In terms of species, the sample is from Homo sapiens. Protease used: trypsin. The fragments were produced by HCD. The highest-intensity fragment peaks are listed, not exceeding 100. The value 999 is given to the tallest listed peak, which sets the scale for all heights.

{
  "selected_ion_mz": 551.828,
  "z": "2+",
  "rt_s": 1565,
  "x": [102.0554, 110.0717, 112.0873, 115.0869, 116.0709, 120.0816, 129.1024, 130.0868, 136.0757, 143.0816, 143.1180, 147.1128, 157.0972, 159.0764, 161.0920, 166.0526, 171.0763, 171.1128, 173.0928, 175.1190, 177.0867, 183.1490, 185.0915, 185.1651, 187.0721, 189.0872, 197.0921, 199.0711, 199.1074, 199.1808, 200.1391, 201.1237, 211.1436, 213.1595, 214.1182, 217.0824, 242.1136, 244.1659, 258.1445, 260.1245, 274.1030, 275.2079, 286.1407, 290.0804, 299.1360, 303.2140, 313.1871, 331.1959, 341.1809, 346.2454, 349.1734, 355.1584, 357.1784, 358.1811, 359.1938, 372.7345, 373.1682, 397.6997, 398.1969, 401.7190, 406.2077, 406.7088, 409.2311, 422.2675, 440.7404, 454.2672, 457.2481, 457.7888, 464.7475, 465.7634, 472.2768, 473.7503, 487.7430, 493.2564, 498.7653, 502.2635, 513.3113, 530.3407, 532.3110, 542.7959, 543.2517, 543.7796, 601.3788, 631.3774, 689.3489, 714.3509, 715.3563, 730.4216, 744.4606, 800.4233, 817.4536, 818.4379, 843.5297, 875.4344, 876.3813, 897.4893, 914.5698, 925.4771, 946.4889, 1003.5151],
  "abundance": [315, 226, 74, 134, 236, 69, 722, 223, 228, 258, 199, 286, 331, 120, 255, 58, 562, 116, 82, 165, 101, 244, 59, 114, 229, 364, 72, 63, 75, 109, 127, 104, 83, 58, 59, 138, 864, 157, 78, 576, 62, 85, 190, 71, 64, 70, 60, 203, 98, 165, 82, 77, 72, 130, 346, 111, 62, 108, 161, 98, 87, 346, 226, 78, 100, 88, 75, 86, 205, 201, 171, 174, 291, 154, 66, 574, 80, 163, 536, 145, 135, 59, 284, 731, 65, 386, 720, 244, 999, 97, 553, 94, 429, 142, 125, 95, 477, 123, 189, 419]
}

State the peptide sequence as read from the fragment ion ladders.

The precursor is at m/z 551.828, its charge is 2+, and its neutral mass is 1101.641 Da.

y series, read from the C-terminus, beginning at water plus a proton (19.018):
y1 147.1128: +128.0950 = K
y2 275.2079: +128.0951 = K
y3 346.2454: +71.0375 = A
y ion 532.3110: +186.0656 = maybe W, or A + D, or E + G; order not shown
y ion 631.3774: +99.0664 = V
y ion 744.4606: +113.0832 = L/I
y ion 843.5297: +99.0691 = V
y ion 914.5698: +71.0401 = A
The last y ion falls 188.08 short of MH+, which corresponds to maybe G + M, or S + T; order not shown

b fragments, read from the N-terminus, starting with one proton (1.007):
b2 189.0872: +188.0799 = maybe G + M, or S + T; order not shown
b3 260.1245: +71.0373 = A
b4 359.1938: +99.0693 = V
b5 472.2768: +113.0830 = L/I

From these steps alone: [188.0799]AVLV[186.0656]AKK. Leu and Ile weigh the same, so both are written L.

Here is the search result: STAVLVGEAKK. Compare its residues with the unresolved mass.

188.0799: ST, 188.080 by calculation
186.0656: GE, 186.064 by calculation
Its calculated mass is 1101.639 Da, and the precursor gives 1101.641.

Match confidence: almost certain
Peak annotations: 147.1128 [y1] | 275.2079 [y2] | 346.2454 [y3] | 532.3110 [y5] | 631.3774 [y6] | 744.4606 [y7] | 372.7345 [y7 2+] | 843.5297 [y8] | 422.2675 [y8 2+] | 914.5698 [y9] | 457.7888 [y9 2+] | 189.0872 [b2] | 260.1245 [b3] | 359.1938 [b4] | 472.2768 [b5] | 129.1024 [y1-H2O] | 130.0868 [y1-NH3] | 258.1445 [y5-NH3 2+] | 171.0763 [b2-H2O] | 242.1136 [b3-H2O] | 341.1809 [b4-H2O] | 454.2672 [b5-H2O] | 161.0920 [a2] | 331.1959 [a4] | 286.1407 [int(VGE)] | 357.1784 [int(VGEA)] | 102.0554 [imm E]